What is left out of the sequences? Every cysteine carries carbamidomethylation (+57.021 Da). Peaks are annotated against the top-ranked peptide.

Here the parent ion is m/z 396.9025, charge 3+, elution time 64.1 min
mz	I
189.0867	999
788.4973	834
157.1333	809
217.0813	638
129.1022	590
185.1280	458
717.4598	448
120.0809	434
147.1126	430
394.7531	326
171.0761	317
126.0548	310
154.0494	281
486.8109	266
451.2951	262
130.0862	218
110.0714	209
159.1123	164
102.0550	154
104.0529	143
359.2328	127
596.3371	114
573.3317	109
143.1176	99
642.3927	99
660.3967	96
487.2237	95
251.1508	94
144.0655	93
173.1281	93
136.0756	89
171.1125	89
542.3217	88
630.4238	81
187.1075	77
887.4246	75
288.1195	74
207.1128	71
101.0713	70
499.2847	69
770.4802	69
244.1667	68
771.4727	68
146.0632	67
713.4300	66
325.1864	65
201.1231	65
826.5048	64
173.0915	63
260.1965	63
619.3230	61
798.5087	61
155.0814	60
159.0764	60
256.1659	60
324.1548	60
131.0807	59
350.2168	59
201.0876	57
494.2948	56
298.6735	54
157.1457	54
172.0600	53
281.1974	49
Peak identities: [(189.0867, "a(2)+"), (788.4973, "y(7)+"), (157.1333, "int AL-CO"), (217.0813, "b(2)+"), (129.1022, "y(1)-H2O+"), (185.1280, "int AL"), (717.4598, "y(6)+"), (147.1126, "y(1)+"), (394.7531, "y(7)++"), (486.8109, "y(9)++"), (451.2951, "y(8)++"), (130.0862, "y(1)-NH3+"), (102.0550, "imm E"), (359.2328, "y(6)++"), (542.3217, "y(10)-H2O++"), (630.4238, "y(5)+"), (288.1195, "b(3)+"), (770.4802, "y(7)-H2O+"), (771.4727, "y(7)-NH3+"), (173.0915, "int EA-CO"), (260.1965, "y(2)+"), (159.0764, "int AS"), (256.1659, "int ALA"), (131.0807, "int AS-CO"), (201.0876, "int EA")]
Best hit: SEALASTRILK
Estimated confidence: confident, 99%
Competing matches: none found
PTMs: none
Formula: C51H93N15O17
Calculated monoisotopic mass: 1187.6874 Da
Error: -1.4 ppm
Intensity explained: 63%
Bond coverage: 7 of 10
Species: Homo sapiens
Order not fixed by the main ion series: S1-E2, T7-I9

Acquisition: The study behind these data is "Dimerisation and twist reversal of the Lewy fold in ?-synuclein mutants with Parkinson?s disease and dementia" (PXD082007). The biological source of the sample is Homo sapiens. Sample conditions: material: brain; extract: sarkosyl-insoluble fraction; method: label-free LC-MS/MS, Q Exactive Plus. Proteolytic enzyme: trypsin. The data were collected using HCD fragmentation.